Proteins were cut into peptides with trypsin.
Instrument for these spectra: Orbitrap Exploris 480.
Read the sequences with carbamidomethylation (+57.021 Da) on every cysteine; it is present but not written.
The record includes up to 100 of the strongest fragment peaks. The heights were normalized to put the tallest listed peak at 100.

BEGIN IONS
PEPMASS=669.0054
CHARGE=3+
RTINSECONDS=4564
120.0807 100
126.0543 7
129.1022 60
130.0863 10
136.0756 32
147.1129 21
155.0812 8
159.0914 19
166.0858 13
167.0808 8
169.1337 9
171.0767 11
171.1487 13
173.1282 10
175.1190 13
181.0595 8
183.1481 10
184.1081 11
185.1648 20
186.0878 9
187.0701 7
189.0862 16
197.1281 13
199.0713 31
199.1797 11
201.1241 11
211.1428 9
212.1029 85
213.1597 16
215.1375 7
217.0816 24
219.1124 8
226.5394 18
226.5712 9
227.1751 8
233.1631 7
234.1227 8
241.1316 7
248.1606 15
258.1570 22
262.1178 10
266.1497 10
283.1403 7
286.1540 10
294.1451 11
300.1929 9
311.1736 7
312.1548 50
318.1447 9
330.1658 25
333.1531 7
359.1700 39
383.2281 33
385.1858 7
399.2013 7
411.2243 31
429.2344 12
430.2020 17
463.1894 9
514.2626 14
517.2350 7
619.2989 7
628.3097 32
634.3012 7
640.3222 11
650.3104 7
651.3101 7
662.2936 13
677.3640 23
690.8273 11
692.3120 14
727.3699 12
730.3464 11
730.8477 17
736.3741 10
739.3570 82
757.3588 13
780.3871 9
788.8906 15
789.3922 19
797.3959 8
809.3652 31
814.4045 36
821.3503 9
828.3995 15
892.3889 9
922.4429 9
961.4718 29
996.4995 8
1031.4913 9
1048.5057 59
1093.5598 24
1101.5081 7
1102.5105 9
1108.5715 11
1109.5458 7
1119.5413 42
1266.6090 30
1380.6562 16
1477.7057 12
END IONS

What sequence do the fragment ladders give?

The precursor appears at m/z 669.0054 with charge 3+; its neutral mass is 2003.994 Da.

y series from the C-terminal end, starting value H2O + H+ (19.018):
y1 147.1129: +128.0951 = K
y2 248.1606: +101.0477 = T
y4 514.2626: +266.1020 = tentatively E + H, order unknown
y5 628.3097: +114.0471 = N
y6 727.3699: +99.0602 = V
y7 814.4045: +87.0346 = S
y8 961.4718: +147.0673 = F
y9 1048.5057: +87.0339 = S
y10 1119.5413: +71.0356 = A
y11 1266.6090: +147.0677 = F
y12 1380.6562: +114.0472 = N
y13 1477.7057: +97.0495 = P
Last y -> MH+ (whole peptide): 527.30 = residues left unassigned

From a start of one proton (1.007), the b ions read from the N-terminal end:
b2 217.0816: +216.0743 = tentatively D + T, or E + S, order unknown
b3 330.1658: +113.0842 = L/I
b4 429.2344: +99.0686 = V

Joining the ladders at b 429.2344 and y 1477.7057: 99.07 = V

That gives [gap 216.0743]LVVPNFASFSVN[gap 266.1020]TK; these steps do not settle the rest. Any L could be I.

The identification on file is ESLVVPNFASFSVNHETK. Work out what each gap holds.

216.0743 Da is ES, whose residues add up to 216.075.
266.1020 Da is HE, whose residues add up to 266.102.
Total: 2003.995 Da calculated, 2003.994 Da from the precursor.

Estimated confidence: confident, 99%
Matched peaks: 120.08 = imm. F; 129.10 = y1-H2O+; 130.09 = y1-NH3+; 147.11 = y1+; 169.13 = internal VP-CO; 173.13 = internal SL-CO; 184.11 = internal PN-CO; 185.16 = internal LV-CO; 189.09 = a2+; 197.13 = internal VP; 199.07 = b2-H2O+; 201.12 = internal SL; 212.10 = internal PN; 213.16 = internal LV; 217.08 = b2+; 219.11 = internal FA; 234.12 = internal NF-CO; 248.16 = y2+; 262.12 = internal NF; 300.19 = internal SLV; 311.17 = internal VPN; 312.15 = b3-H2O+; 330.17 = b3+; 333.15 = internal NFA; 359.17 = internal PNF; 411.22 = b4-H2O+; 429.23 = b4+; 514.26 = y4+; 628.31 = y5+; 690.83 = y12++; 727.37 = y6+; 730.35 = y13-H2O++; 730.85 = y13-NH3++; 739.36 = y13++; 788.89 = y14++; 789.39 = y14++ 13C; 814.40 = y7+; 961.47 = y8+; 1048.51 = y9+; 1102.51 = y10-NH3+; 1119.54 = y10+; 1266.61 = y11+; 1380.66 = y12+; 1477.71 = y13+